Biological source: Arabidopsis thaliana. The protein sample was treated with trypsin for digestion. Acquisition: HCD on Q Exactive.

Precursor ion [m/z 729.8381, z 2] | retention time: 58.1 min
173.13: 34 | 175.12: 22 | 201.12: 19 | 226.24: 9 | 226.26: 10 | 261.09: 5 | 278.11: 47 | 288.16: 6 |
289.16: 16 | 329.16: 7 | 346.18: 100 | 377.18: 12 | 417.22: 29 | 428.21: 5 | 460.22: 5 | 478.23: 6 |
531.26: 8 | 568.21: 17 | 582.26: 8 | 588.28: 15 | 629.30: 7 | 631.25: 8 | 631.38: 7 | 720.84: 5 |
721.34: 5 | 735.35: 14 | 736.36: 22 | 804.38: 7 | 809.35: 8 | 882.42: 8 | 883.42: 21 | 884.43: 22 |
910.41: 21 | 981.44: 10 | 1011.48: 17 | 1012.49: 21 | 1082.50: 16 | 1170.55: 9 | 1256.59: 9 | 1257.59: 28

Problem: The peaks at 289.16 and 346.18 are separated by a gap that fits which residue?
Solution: The spacing of 57.02 matches glycine (G), whose residue mass is 57.02.

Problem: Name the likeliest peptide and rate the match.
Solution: YNVTATLQC(+47.98)AGNR
Conf.: 0.90

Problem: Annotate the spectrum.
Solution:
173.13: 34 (VT-CO internal) | 175.12: 22 (y1+) | 201.12: 19 (VT internal) | 226.24: 9 (none) | 226.26: 10 (none) | 261.09: 5 (b2-NH3+) | 278.11: 47 (b2+) | 288.16: 6 (none) |
289.16: 16 (y2+) | 329.16: 7 (y3-NH3+) | 346.18: 100 (y3+) | 377.18: 12 (b3+) | 417.22: 29 (y4+) | 428.21: 5 (none) | 460.22: 5 (b4-H2O+) | 478.23: 6 (b4+) |
531.26: 8 (b5-H2O+) | 568.21: 17 (y5+) | 582.26: 8 (none) | 588.28: 15 (none) | 629.30: 7 (none) | 631.25: 8 (none) | 631.38: 7 (none) | 720.84: 5 (none) |
721.34: 5 (none) | 735.35: 14 (none) | 736.36: 22 (none) | 804.38: 7 (none) | 809.35: 8 (y7+) | 882.42: 8 (none) | 883.42: 21 (none) | 884.43: 22 (none) |
910.41: 21 (y8+) | 981.44: 10 (y9+) | 1011.48: 17 (none) | 1012.49: 21 (none) | 1082.50: 16 (y10+) | 1170.55: 9 (none) | 1256.59: 9 (none) | 1257.59: 28 (none)

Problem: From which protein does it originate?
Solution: Sulfite oxidase (SOX, Q9S850), residues 90 to 102 (shared; other genes: 1).

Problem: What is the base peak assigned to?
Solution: The annotation at m/z 346.18 is y3+, which stands for the last 3 residues (GNR), charge 1+.